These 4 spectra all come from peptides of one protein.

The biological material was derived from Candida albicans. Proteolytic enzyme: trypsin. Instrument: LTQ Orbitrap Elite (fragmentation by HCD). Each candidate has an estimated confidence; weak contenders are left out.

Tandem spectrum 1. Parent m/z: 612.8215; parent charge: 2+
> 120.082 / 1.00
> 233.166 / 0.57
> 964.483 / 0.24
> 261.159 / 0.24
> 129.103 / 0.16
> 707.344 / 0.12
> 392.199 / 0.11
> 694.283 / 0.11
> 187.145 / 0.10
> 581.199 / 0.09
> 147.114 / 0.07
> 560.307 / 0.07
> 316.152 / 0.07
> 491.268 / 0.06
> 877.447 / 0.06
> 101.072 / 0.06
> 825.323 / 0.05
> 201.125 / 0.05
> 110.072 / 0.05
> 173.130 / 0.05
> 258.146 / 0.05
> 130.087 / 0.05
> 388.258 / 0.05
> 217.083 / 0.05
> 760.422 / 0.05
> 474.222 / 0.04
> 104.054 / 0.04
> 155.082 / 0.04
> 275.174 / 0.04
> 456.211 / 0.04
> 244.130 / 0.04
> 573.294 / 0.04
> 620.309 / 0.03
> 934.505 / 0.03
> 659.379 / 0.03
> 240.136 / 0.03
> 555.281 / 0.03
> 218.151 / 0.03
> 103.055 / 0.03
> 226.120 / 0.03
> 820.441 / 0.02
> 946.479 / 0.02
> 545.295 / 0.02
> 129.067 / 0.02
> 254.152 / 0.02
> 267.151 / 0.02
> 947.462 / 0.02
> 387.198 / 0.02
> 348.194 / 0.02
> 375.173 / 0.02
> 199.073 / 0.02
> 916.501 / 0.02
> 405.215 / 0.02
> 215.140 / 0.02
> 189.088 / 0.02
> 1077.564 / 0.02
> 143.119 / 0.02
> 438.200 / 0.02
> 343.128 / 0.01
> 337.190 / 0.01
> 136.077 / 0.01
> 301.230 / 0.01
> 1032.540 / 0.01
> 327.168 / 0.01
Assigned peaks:
ion	m/z
y(1) +K	147.11
y(3) +MN	392.20
y(4) +V	491.27
y(5) +E	620.31
y(6) +S	707.34
y(8) +GI	877.45
y(10) +LS	1077.56
b(2) +FL	261.16
b(3) +S	348.19
b(4) +G	405.22
b(9)	964.48
y(1)-18	129.10
y(1)-17	130.09
y(2)-17	244.13
y(3)-17	375.17
y(9)-17	947.46
b(4)-18	387.20
b(9)-18	946.48
a(2)	233.17
internal LS-28	173.13
internal SE-28	189.09
internal SE-18	199.07
internal LS	201.13
internal SE	217.08
internal LSG-18	240.14
internal LSG	258.15
internal SEV	316.15
imm. M	104.05
imm. F	120.08
Best candidate: FLSGISEVMNK
Assignment confidence: 99%
Could also be: none in contention

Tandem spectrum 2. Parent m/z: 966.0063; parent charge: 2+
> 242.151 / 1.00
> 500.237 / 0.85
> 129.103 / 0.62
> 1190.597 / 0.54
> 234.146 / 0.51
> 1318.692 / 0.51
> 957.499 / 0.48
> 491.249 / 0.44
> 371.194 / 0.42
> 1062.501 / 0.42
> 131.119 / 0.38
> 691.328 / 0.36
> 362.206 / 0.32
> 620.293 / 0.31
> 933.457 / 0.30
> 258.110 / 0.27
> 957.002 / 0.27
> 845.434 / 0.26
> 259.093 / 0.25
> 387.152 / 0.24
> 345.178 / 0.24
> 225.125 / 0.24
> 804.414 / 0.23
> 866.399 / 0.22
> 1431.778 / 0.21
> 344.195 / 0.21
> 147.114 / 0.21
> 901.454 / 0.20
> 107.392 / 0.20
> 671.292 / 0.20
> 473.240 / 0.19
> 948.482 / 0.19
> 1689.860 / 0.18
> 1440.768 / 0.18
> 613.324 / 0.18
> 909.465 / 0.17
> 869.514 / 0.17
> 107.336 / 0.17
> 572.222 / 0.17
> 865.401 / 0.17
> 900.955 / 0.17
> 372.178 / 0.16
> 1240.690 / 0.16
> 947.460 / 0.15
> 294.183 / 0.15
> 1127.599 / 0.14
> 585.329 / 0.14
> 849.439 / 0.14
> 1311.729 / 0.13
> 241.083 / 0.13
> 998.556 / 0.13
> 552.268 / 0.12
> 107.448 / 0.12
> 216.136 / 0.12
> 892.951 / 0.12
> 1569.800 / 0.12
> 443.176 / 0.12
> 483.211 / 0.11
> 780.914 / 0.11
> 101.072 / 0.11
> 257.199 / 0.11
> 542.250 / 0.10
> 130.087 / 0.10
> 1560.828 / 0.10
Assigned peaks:
ion	m/z
y(1) +K	147.11
y(2) +S	234.15
y(3) +Q	362.21
y(4) +E	491.25
y(5) +E	620.29
y(6) +A	691.33
y(7) +L	804.41
y(8) +E	933.46
y(9) +E	1062.50
y(10) +K	1190.60
y(11) +K	1318.69
y(12) +I	1431.78
y(13) +E	1560.83
y(13)^2	780.91
y(14) +E	1689.86
y(14)^2	845.43
y(15)^2 +Q	909.47
b(2) +IQ	242.15
b(3) +E	371.19
b(4) +E	500.24
b(5) +I	613.32
b(7) +KK	869.51
b(8) +E	998.56
b(9) +E	1127.60
b(10) +L	1240.69
b(11) +A	1311.73
b(12) +E	1440.77
b(13) +E	1569.80
b(14)^2 +Q	849.44
b(15)^2 +S	892.95
y(1)-18	129.10
y(1)-17	130.09
y(2)-18	216.14
y(3)-18	344.20
y(3)-17	345.18
y(4)-18	473.24
y(15)-17^2	900.96
b(2)-17	225.13
b(4)-17	483.21
a(5)	585.33
prec-18^2	957.00
prec-17^2	957.50
internal EE-18	241.08
internal KK	257.20
internal QE	258.11
internal EE	259.09
internal EEI	372.18
internal QEE	387.15
imm. Q	101.07
y(15)-17^2 13C	901.45
Best candidate: IQEEIKKEELAEEQSK
Assignment confidence: 99%
Could also be: none in contention

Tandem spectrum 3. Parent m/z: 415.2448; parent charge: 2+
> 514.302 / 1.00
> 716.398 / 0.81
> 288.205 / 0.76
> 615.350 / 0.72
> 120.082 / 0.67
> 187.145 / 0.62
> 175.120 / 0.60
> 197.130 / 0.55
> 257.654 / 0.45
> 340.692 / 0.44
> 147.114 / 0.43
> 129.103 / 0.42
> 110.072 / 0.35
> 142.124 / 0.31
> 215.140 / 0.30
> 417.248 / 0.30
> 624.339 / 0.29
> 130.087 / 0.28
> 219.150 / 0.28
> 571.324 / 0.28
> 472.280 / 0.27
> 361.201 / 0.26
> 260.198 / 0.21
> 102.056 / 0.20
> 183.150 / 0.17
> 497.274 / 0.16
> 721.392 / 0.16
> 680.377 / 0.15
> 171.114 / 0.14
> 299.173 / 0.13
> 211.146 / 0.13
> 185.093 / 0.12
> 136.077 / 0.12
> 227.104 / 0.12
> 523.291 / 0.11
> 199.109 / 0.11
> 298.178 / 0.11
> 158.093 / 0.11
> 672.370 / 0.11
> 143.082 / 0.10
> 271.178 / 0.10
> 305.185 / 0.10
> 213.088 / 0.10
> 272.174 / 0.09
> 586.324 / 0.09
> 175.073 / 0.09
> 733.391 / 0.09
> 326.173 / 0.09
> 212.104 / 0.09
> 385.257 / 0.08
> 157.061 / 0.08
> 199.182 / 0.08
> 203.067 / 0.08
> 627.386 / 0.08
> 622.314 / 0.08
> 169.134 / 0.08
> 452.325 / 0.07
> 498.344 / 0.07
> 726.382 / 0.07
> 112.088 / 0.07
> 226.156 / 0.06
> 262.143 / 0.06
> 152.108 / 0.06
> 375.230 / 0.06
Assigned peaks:
ion	m/z
y(1) +R	175.12
y(2) +L	288.21
y(3) +E	417.25
y(4) +P	514.30
y(4)^2	257.65
y(5) +T	615.35
y(6) +T	716.40
b(2) +IT	215.14
y(1)-17	158.09
y(2)-17	271.18
y(4)-17	497.27
y(5)-18^2	299.17
b(2)-18	197.13
b(3)-18	298.18
a(2)	187.15
internal TP-28	171.11
internal TP	199.11
internal PE	227.10
imm. E	102.06
imm. R-17	112.09
Best candidate: ITTPELR
Assignment confidence: 99%
Could also be: none in contention

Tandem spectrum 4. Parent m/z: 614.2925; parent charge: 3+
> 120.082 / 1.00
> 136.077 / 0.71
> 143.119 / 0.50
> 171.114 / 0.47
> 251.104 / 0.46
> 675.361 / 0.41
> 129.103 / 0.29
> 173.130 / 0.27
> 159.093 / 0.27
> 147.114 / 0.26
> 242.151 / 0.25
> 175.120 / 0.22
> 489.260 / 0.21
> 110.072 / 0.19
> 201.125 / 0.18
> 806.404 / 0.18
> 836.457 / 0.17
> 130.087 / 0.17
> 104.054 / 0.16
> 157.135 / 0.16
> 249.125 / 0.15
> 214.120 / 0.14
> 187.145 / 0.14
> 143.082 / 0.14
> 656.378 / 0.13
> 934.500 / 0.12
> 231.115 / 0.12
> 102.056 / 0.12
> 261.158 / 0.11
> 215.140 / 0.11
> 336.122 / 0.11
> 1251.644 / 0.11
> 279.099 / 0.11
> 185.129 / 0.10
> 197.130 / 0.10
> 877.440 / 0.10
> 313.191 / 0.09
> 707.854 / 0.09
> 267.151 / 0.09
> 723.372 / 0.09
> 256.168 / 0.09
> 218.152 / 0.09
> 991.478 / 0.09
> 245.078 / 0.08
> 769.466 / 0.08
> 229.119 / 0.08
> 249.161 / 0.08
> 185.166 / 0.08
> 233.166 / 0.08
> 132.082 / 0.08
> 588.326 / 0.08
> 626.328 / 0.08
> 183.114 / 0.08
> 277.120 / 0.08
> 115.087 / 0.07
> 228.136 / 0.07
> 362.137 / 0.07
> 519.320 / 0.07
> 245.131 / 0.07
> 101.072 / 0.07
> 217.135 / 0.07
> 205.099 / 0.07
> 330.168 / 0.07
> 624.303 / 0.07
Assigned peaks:
ion	m/z
y(1) +R	175.12
y(3) +WQ	489.26
y(3)^2	245.13
y(4) +V	588.33
y(5) +S	675.36
y(6) +M	806.40
y(7) +A	877.44
y(8) +N	991.48
b(2) +DY	279.10
b(3)-18	362.14
a(2)	251.10
internal TLD	330.17
imm. Q	101.07
imm. E	102.06
imm. M	104.05
imm. Y	136.08
imm. W	159.09
Best candidate: DYTLDELNAMSVWQR
Assignment confidence: 99%
Could also be: none in contention
Probably mixed in: VAAAIYGDFYLHSTIAK, 3+, precursor 614.00. Ions: y(1) 147.11, b(2) 171.11, y(2) 218.15, b(3) 242.15, b(4) 313.19, y(5) 519.32, y(6) 656.38, y(7) 769.47, y(11) 1251.64

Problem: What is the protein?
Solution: DUF1682 family protein (CAALFM_C207010WA, A0A1D8PHU4).

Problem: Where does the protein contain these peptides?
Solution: DYTLDELNAMSVWQR (20-34), FLSGISEVMNK (71-81), ITTPELR (211-217), IQEEIKKEELAEEQSK (312-327).

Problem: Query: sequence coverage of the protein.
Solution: 13% of the protein: 49 of 367 residues.